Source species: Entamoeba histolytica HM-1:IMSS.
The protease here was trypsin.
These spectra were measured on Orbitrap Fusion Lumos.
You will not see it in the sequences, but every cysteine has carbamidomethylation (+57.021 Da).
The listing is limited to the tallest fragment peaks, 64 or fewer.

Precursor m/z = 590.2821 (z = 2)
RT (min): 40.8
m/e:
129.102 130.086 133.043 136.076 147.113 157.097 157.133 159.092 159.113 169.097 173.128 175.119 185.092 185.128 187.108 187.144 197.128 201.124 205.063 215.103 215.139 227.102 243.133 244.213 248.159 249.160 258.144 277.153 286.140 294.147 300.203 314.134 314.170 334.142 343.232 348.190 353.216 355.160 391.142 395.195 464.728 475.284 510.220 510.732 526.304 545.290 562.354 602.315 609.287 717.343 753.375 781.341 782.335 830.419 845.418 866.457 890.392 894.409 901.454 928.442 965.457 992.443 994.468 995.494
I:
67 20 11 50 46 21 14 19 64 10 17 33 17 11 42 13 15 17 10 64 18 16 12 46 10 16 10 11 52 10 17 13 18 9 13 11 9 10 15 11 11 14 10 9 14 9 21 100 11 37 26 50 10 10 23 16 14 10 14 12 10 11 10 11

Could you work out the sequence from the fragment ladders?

The precursor m/z of 590.2821 at charge 2+ translates to a neutral mass of 1178.550 Da.

y series, C-terminal end first, starting from the mass of water plus a proton (19.018):
y1 147.113: +128.095 = K
y2 294.147: +147.034 = M(+15.99)
y3 395.195: +101.048 = T
y4 510.220: +115.025 = D
y5 609.287: +99.067 = V
y7 781.341: +172.054 = possibly D + G
y8 894.409: +113.068 = L/I
y9 965.457: +71.048 = A
From the end of the y ladder to the whole peptide (MH+): 214.10 = possibly D + V

b series, read from the N-terminus, starting from a proton (1.007):
b2 215.103: +214.096 = possibly D + V
b3 286.140: +71.037 = A

Result: (214.096 Da)AL(172.054 Da)VDTM(+15.99)K, incomplete where a mass is shown. Read L as L or I.

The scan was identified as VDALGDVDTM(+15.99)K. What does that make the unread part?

214.096: VD, 214.095 by calculation
172.054: GD, 172.048 by calculation
The whole peptide comes to 1178.549 Da, against 1178.550 measured.

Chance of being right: 99%
Marked peaks: y1-H2O (129.102) | y1-NH3 (130.086) | y1 (147.113) | a2 (187.108) | b2 (215.103) | a3 (258.144) | b3 (286.140) | y2 (294.147) | y3 (395.195) | y4 (510.220) | y5-CH4SO (545.290) | y5 (609.287) | y7-CH4SO (717.343) | y7 (781.341) | y8-CH4SO (830.419) | y8 (894.409) | y9-CH4SO (901.454) | y9 (965.457)